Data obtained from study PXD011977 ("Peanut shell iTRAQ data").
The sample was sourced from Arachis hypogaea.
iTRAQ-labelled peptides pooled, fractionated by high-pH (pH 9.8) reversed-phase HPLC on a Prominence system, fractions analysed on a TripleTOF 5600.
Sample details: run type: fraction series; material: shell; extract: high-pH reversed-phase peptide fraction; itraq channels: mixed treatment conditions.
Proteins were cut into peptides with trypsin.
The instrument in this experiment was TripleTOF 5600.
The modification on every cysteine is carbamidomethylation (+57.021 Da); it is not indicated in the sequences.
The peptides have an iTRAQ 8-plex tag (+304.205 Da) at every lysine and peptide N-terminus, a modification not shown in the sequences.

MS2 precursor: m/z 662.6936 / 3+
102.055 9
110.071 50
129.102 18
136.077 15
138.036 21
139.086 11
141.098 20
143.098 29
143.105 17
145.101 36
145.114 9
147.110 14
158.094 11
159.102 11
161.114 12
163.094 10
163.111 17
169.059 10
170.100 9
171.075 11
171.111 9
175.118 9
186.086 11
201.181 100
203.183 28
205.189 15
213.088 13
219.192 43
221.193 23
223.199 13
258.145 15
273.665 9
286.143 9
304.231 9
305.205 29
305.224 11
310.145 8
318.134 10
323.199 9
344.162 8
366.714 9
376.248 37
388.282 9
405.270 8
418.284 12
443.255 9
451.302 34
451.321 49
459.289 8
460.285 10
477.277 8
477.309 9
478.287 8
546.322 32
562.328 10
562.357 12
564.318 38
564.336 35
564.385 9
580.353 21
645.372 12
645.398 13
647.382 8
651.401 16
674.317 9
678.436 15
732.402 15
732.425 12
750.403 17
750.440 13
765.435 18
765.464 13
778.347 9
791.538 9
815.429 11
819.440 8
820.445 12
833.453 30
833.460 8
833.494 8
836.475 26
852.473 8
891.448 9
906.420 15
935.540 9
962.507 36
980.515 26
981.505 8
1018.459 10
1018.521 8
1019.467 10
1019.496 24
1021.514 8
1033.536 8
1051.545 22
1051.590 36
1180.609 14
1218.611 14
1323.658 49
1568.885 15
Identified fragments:
y_1 +K: 451.321
y_2 +E: 580.353
y_3 +A: 651.401
y_4 +N: 765.435
y_5 +A: 836.475
y_6 +V: 935.540
b_1 +A: 376.248
b_3 +TS: 564.336
b_5 +VS: 750.440
b_7 +TE: 980.515
b_8 +A: 1051.545
y_2-18: 562.357
y_5-17: 819.440
b_2-18: 459.289
b_3-18: 546.322
b_4-18: 645.398
b_5-18: 732.425
b_6-18: 833.460
b_7-18: 962.507
b_8-18: 1033.536
E immonium: 102.055
Assignment: ATSVSTEAVANAEK - almost certain, 99%
Modified residues: only the fixed ones | Elemental formula: C70[13C]14H144N22[15N]2O30 | Monoisotopic mass: 1985.0891 Da | Error: -15.1 ppm | Matched intensity: 25% | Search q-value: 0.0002